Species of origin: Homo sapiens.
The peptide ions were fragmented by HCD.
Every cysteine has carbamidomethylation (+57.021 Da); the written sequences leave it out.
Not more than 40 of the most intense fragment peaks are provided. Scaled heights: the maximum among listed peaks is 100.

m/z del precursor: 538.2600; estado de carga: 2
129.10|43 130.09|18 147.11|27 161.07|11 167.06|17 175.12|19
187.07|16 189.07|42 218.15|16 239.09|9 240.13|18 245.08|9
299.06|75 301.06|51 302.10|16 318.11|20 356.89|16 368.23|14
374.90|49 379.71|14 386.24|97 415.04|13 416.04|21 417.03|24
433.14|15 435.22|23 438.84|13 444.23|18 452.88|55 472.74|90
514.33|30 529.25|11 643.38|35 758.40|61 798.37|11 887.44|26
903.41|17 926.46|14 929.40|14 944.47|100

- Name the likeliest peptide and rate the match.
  {"MGEDEKPAAK": "firm"}

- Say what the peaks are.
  {"129.10": "y1-H2O", "130.09": "y1-NH3", "147.11": "y1", "161.07": "a2", "187.07": "internal-GE", "189.07": "b2", "218.15": "y2", "240.13": "internal-PAA", "245.08": "internal-ED", "302.10": "internal-GED", "318.11": "b3", "368.23": "y4-H2O", "379.71": "y7(2+)", "386.24": "y4", "433.14": "b4", "435.22": "y8-H2O(2+)", "444.23": "y8(2+)", "472.74": "y9(2+)", "514.33": "y5", "529.25": "precursor-H2O(2+)", "643.38": "y6", "758.40": "y7", "887.44": "y8", "926.46": "y9-H2O", "929.40": "b9", "944.47": "y9"}

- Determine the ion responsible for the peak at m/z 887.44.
  The peak at m/z 887.44 belongs to y8, i.e. the last 8 residues (EDEKPAAK), charge 1+.

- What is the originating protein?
  Prefoldin subunit 2 (PFDN2, Q9UHV9), residues 127 to 136.

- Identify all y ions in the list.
  y1, y2, y4, y5, y6, y7, y8 and y9.